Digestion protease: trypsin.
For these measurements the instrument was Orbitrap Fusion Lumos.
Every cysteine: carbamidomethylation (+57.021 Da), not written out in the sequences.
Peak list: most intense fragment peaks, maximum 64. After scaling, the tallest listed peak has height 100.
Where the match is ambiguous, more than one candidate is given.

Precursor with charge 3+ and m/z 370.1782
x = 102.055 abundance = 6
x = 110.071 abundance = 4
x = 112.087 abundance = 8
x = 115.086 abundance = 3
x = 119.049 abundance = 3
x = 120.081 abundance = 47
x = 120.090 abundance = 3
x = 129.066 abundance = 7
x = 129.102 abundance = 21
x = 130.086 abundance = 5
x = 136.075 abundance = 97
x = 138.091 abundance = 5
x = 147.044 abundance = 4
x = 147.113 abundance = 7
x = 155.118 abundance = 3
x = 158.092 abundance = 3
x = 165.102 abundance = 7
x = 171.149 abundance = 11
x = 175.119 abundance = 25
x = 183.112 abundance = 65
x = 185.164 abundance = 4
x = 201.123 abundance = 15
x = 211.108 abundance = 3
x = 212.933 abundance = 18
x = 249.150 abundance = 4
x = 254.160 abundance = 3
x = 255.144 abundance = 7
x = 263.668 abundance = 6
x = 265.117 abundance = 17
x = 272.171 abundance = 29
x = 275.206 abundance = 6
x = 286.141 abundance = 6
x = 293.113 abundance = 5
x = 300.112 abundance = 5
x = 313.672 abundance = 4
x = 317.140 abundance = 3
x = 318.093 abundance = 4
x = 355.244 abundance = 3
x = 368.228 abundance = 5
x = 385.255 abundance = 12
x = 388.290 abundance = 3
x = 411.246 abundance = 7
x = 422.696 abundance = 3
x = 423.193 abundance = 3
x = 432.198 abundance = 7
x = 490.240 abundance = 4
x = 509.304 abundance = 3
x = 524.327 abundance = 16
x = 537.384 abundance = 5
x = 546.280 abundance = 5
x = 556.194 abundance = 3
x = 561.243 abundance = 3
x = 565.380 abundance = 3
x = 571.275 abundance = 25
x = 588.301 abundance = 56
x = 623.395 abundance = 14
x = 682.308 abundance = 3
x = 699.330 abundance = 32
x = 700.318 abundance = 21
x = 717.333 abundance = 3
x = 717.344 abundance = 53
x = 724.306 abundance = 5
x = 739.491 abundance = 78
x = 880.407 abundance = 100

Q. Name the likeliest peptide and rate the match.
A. EVYECRPR [0.99]

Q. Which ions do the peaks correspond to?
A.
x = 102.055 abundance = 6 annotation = a1
x = 110.071 abundance = 4 annotation = unassigned
x = 112.087 abundance = 8 annotation = imm(R-NH3)
x = 115.086 abundance = 3 annotation = unassigned
x = 119.049 abundance = 3 annotation = unassigned
x = 120.081 abundance = 47 annotation = unassigned
x = 120.090 abundance = 3 annotation = unassigned
x = 129.066 abundance = 7 annotation = unassigned
x = 129.102 abundance = 21 annotation = unassigned
x = 130.086 abundance = 5 annotation = unassigned
x = 136.075 abundance = 97 annotation = imm(Y)
x = 138.091 abundance = 5 annotation = unassigned
x = 147.044 abundance = 4 annotation = unassigned
x = 147.113 abundance = 7 annotation = unassigned
x = 155.118 abundance = 3 annotation = unassigned
x = 158.092 abundance = 3 annotation = y1-NH3
x = 165.102 abundance = 7 annotation = unassigned
x = 171.149 abundance = 11 annotation = unassigned
x = 175.119 abundance = 25 annotation = y1
x = 183.112 abundance = 65 annotation = unassigned
x = 185.164 abundance = 4 annotation = unassigned
x = 201.123 abundance = 15 annotation = a2
x = 211.108 abundance = 3 annotation = b2-H2O
x = 212.933 abundance = 18 annotation = unassigned
x = 249.150 abundance = 4 annotation = unassigned
x = 254.160 abundance = 3 annotation = y2-H2O
x = 255.144 abundance = 7 annotation = y2-NH3
x = 263.668 abundance = 6 annotation = unassigned
x = 265.117 abundance = 17 annotation = internal YE-CO
x = 272.171 abundance = 29 annotation = y2
x = 275.206 abundance = 6 annotation = unassigned
x = 286.141 abundance = 6 annotation = y4-NH3++
x = 293.113 abundance = 5 annotation = internal YE
x = 300.112 abundance = 5 annotation = unassigned
x = 313.672 abundance = 4 annotation = unassigned
x = 317.140 abundance = 3 annotation = internal CR
x = 318.093 abundance = 4 annotation = unassigned
x = 355.244 abundance = 3 annotation = unassigned
x = 368.228 abundance = 5 annotation = unassigned
x = 385.255 abundance = 12 annotation = unassigned
x = 388.290 abundance = 3 annotation = unassigned
x = 411.246 abundance = 7 annotation = y3-NH3
x = 422.696 abundance = 3 annotation = unassigned
x = 423.193 abundance = 3 annotation = unassigned
x = 432.198 abundance = 7 annotation = y6-NH3++
x = 490.240 abundance = 4 annotation = y7++
x = 509.304 abundance = 3 annotation = unassigned
x = 524.327 abundance = 16 annotation = unassigned
x = 537.384 abundance = 5 annotation = unassigned
x = 546.280 abundance = 5 annotation = unassigned
x = 556.194 abundance = 3 annotation = unassigned
x = 561.243 abundance = 3 annotation = unassigned
x = 565.380 abundance = 3 annotation = unassigned
x = 571.275 abundance = 25 annotation = y4-NH3
x = 588.301 abundance = 56 annotation = y4
x = 623.395 abundance = 14 annotation = unassigned
x = 682.308 abundance = 3 annotation = unassigned
x = 699.330 abundance = 32 annotation = y5-H2O
x = 700.318 abundance = 21 annotation = y5-NH3
x = 717.333 abundance = 3 annotation = unassigned
x = 717.344 abundance = 53 annotation = y5
x = 724.306 abundance = 5 annotation = unassigned
x = 739.491 abundance = 78 annotation = unassigned
x = 880.407 abundance = 100 annotation = y6

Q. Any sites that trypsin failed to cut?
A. No missed cleavages.